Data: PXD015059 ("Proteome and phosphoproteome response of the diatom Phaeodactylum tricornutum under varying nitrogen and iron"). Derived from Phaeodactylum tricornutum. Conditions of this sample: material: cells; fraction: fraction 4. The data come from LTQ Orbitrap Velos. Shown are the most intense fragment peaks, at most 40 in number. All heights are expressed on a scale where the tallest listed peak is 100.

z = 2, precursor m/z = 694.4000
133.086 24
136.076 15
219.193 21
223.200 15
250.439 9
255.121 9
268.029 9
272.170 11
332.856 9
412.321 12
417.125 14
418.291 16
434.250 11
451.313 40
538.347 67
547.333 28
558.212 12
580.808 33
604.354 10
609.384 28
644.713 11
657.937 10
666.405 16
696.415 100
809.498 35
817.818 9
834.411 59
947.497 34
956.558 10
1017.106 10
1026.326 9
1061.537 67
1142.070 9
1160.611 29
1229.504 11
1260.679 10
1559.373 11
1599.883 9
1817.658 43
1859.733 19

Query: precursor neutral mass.
The value is 1386.785 Da, the product of (m/z − 1.00728) and 2.

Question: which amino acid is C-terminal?
K (lysine).

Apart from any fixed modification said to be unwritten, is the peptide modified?
Yes, this peptide has an iTRAQ 8-plex tag on the N-terminus, oxidation on P3 and an iTRAQ 8-plex tag on K7.

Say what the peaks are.
696.415  y4
538.347  y2
451.313  y1
609.384  y3

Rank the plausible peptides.
(itraq8)-HHP(ox)SASK(itraq8)
Estimated probability: 98%

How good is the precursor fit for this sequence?
The error is +1.8 ppm, given a calculated m/z of 694.3987.